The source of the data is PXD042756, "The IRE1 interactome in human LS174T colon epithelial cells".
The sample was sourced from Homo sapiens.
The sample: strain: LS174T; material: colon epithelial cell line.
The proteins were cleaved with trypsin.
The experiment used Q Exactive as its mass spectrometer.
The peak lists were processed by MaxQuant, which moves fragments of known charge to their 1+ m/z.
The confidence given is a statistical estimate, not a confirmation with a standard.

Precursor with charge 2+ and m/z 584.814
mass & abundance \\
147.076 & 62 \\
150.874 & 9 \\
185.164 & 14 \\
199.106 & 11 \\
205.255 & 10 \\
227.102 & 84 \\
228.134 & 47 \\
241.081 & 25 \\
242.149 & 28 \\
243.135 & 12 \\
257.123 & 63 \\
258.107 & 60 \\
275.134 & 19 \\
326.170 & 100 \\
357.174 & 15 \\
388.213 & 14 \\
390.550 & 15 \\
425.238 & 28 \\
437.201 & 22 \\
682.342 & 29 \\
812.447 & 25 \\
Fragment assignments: 147.076 y1; 275.134 y2; 388.213 y3; 812.447 y7; 228.134 b3; 357.174 b4; 682.342 b7; 257.123 y2-18; 258.107 y2-17; 326.170 int PEV; 425.238 int PEVV
Matches: {"GGLEPEVVLQQ": "confident"}
Modified residues: none
Chemical formula: C51H85N13O18
Backbone bonds with an ion: 6 of 10
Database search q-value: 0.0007
Source protein: Serine/threonine-protein kinase/endoribonuclease IRE2 (ERN2, Q76MJ5)
Species: Homo sapiens
Peptide ends: one end was not made by the enzyme